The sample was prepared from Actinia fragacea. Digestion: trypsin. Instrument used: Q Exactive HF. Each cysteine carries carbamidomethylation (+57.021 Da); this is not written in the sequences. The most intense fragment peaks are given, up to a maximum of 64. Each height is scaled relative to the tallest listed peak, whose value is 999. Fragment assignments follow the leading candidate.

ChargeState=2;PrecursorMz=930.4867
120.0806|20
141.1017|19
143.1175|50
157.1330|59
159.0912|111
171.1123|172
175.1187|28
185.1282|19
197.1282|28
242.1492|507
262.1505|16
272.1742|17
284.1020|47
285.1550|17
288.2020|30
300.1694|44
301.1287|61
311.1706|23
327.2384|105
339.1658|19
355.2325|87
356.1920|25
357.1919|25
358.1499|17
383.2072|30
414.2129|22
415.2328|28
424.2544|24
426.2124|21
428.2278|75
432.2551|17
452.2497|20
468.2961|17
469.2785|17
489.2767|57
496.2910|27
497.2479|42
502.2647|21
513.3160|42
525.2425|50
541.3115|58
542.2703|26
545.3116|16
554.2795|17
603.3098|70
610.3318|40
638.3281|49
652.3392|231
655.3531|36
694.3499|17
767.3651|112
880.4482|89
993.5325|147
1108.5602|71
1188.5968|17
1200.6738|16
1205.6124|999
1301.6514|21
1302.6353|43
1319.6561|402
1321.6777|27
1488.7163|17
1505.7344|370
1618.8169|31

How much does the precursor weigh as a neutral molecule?
It is 1858.959 Da, since (m/z − 1.00728) × 2 gives that value.

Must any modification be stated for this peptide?
No, none.

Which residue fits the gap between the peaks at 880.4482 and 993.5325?
The peaks are 113.0843 apart, matching leucine or isoleucine (L/I) with residue mass 113.0841.

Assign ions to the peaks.
175.1187 = y1 +R; 262.1505 = y2 +S; 432.2551 = y4 +GL; 489.2767 = y5 +G; 652.3392 = y6 +Y; 767.3651 = y7 +D; 880.4482 = y8 +L; 993.5325 = y9 +L; 1108.5602 = y10 +D; 1205.6124 = y11 +P; 603.3098 = y11++; 1319.6561 = y12 +N; 1505.7344 = y13 +W; 1618.8169 = y14 +I; 171.1123 = b2 +GI; 242.1492 = b3 +A; 355.2325 = b4 +I; 541.3115 = b5 +W; 655.3531 = b6 +N; 415.2328 = y4-NH3; 1301.6514 = y12-H2O; 1302.6353 = y12-NH3; 1488.7163 = y13-NH3; 638.3281 = b6-NH3; 143.1175 = a2; 327.2384 = a4; 513.3160 = a5; 157.1330 = int(IA-CO); 185.1282 = int(IA); 272.1742 = int(IW-CO); 300.1694 = int(IW); 301.1287 = int(WN); 414.2129 = int(IWN); 554.2795 = int(PDLLD); 159.0912 = imm W

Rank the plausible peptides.
GIAIWNPDLLDYGGLSR [near certain, 99%]

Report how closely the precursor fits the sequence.
Theoretical m/z = 930.4862, thus error = +0.6 ppm.

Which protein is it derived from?
Di-N-acetylchitobiase (LOC116293825, A0A6P8HN95, Actinia tenebrosa), residues 336 to 352.